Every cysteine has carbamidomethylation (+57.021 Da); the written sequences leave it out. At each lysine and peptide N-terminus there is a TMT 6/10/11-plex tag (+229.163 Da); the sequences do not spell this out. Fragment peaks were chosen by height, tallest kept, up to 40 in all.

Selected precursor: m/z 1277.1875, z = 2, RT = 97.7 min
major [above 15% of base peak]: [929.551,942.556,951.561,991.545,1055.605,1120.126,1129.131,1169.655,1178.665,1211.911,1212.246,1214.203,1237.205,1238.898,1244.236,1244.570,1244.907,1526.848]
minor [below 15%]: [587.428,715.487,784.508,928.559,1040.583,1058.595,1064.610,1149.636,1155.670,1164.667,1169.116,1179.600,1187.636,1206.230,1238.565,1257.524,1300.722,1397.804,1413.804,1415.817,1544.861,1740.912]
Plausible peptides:
* KQS(ph)EEIIEEKPEEVV (confident, 99%)
Mods: phosphorylation on S3 | Elemental formula: C101[13C]12H189N21[15N]3O39P | Intensity explained: 43% | Organism: Plasmodium falciparum | Termini: one end was not made by the enzyme | Stretches of unproven order: S3-E5, P11-E13
Matched peaks:
y6	929.551
y7	1058.595
y8	1187.636
y9	1300.722
y10	1413.804
b1	587.428
b2	715.487
b10^2	991.545
b13^2	1169.116
y7-18	1040.583
y13-98	1740.912
b3-98	784.508
b6-98	1155.670
b8-98	1397.804
b9-98	1526.848
b10-98^2	942.556
b12-98^2	1055.605
b13-98^2	1120.126
b14-98^2	1169.655

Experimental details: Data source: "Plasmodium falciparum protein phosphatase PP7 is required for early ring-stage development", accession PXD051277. The analysed material came from Plasmodium falciparum 3D7. Sample details: strain: 3D7 DiCre PP7-HA:loxP; material: schizonts (saponin-lysed parasite pellet); medium: RPMI 1640 with Albumax II in human erythrocytes; extract: SMOAC phosphopeptide enrichment, basic reversed-phase fractionation; tmt channels: vehicle (DMSO) vs rapamycin-induced PP7 disruption, 5 each; fraction: fraction 4. The enzyme used for digestion was trypsin. Note that the data were acquired on Orbitrap Eclipse with CID fragmentation.